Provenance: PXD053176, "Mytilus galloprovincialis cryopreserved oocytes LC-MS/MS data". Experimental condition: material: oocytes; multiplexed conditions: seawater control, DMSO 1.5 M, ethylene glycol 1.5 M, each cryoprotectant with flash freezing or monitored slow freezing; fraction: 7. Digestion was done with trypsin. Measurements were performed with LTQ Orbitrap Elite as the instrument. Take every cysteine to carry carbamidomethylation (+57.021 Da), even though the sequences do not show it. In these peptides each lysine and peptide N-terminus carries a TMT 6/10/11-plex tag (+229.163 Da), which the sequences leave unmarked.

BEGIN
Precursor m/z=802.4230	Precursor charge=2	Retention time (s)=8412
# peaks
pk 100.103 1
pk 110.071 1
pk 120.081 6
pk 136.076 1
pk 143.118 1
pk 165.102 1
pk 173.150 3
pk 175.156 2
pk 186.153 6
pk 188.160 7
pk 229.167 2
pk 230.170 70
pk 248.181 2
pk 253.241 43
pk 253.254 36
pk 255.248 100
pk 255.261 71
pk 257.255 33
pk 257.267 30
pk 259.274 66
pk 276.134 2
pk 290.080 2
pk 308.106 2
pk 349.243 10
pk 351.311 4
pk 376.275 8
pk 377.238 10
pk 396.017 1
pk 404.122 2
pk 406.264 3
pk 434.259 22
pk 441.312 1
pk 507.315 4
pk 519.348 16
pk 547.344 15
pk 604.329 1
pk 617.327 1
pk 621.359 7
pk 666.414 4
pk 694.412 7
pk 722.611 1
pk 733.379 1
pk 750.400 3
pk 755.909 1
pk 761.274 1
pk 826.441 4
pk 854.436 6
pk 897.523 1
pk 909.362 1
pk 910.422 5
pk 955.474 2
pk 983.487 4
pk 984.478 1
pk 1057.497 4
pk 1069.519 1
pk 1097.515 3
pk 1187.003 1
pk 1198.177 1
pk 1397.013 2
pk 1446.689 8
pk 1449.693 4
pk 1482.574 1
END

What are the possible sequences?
{"FGIFCENMK": "99%"}

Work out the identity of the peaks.
376.275  y1+
507.315  y2+
621.359  y3+
750.400  y4+
1057.497  y6+
377.238  b1+
434.259  b2+
547.344  b3+
694.412  b4+
854.436  b5+
983.487  b6+
604.329  y3-NH3+
733.379  y4-NH3+
349.243  a1+
406.264  a2+
519.348  a3+
666.414  a4+
826.441  a5+
404.122  int CEN
120.081  imm F
230.170  whole tag

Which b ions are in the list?
b1, b2, b3, b4, b5 and b6.